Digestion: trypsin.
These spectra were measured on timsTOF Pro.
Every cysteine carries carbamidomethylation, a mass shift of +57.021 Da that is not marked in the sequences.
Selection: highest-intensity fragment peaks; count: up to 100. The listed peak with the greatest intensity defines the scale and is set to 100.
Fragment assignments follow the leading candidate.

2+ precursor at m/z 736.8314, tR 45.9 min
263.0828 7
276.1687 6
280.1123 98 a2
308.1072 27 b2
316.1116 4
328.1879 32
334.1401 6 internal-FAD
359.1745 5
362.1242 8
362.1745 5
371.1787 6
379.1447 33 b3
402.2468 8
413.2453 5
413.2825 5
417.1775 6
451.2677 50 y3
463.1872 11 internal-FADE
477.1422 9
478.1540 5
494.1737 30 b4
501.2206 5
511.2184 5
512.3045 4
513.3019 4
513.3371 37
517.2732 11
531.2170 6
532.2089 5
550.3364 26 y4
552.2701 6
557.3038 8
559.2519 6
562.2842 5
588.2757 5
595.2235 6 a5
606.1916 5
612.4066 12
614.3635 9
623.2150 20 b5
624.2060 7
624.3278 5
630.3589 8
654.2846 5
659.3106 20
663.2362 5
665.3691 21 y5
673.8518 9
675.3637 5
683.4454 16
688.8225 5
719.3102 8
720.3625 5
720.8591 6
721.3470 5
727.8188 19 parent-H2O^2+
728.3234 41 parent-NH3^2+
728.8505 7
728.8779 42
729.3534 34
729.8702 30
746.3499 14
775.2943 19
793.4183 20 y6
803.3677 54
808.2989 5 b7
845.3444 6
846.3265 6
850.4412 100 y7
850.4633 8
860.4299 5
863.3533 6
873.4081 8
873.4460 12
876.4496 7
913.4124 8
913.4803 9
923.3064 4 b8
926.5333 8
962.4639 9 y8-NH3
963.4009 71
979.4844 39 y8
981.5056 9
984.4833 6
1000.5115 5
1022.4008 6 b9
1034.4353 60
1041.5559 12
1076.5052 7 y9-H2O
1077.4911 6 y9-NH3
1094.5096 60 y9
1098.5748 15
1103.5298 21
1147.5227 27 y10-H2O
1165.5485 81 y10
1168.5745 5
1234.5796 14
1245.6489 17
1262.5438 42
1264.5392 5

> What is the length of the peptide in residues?
12 residues in total.

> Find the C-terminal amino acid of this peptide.
R, arginine.

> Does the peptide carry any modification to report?
No modification to report.

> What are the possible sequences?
{"CFADEGQDVYLR": "99%"}

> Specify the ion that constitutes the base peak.
m/z 850.4412: y7, the last 7 residues (GQDVYLR), charge 1+.

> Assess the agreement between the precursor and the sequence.
The error is +5.5 ppm, given a calculated m/z of 736.8274.

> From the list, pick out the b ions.
b2, b3, b4, b5, b7, b8 and b9.